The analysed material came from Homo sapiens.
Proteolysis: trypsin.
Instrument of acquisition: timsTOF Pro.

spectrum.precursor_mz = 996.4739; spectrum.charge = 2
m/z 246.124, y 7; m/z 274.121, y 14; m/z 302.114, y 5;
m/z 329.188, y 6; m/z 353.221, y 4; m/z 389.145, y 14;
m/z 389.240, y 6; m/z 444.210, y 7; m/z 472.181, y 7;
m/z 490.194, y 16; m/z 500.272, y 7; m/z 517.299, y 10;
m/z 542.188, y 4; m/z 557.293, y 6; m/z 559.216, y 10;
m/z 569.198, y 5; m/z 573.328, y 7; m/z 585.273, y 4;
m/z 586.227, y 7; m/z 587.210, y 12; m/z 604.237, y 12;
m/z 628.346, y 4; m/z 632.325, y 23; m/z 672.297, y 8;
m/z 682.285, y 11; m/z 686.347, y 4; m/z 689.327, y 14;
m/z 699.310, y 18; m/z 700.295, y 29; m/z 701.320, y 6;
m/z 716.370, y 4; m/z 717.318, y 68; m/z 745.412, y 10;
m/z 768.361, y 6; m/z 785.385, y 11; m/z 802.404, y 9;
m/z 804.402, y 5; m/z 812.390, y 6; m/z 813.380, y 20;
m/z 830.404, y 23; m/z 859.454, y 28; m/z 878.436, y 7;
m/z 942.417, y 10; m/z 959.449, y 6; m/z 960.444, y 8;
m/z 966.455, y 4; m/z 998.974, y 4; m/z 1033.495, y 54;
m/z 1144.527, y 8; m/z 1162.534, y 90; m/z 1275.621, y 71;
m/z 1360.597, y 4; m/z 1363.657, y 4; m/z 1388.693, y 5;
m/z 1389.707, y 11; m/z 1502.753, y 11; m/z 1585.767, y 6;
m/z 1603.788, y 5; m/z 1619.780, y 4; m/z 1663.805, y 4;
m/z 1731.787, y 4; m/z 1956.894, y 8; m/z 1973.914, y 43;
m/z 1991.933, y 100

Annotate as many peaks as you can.
a(2) at 246.124; b(2) at 274.121; int WD at 302.114; b(3) at 389.145; y(3) at 389.240; int DTNL at 444.210; b(4)-H2O at 472.181; b(4) at 490.194; y(4)-NH3 at 500.272; y(4) at 517.299; b(5)-H2O at 586.227; b(5)-NH3 at 587.210; b(5) at 604.237; y(5) at 632.325; y(11)-NH3(2+) at 686.347; a(6) at 689.327; b(6)-H2O at 699.310; b(6)-NH3 at 700.295; b(6) at 717.318; y(6) at 745.412; y(13)(2+) at 802.404; b(7)-H2O at 812.390; b(7)-NH3 at 813.380; b(7) at 830.404; y(7) at 859.454; b(8)-NH3 at 942.417; b(8) at 959.449; y(8) at 1033.495; y(9)-H2O at 1144.527; y(9) at 1162.534; y(10) at 1275.621; y(11) at 1388.693; y(12) at 1502.753; y(13)-H2O at 1585.767; y(13) at 1603.788; precursor at 1991.933

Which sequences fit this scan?
SWDTNLIEC(+71.04)NLDQELK
ID confidence: secure

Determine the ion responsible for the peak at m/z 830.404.
At m/z 830.404 the ion is b(7), which denotes the first 7 residues (SWDTNLI), charge 1+.

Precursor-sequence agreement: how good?
From the calculated m/z, 996.4726, an error of +1.3 ppm follows.

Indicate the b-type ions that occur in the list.
b2, b3, b4, b5, b6, b7 and b8.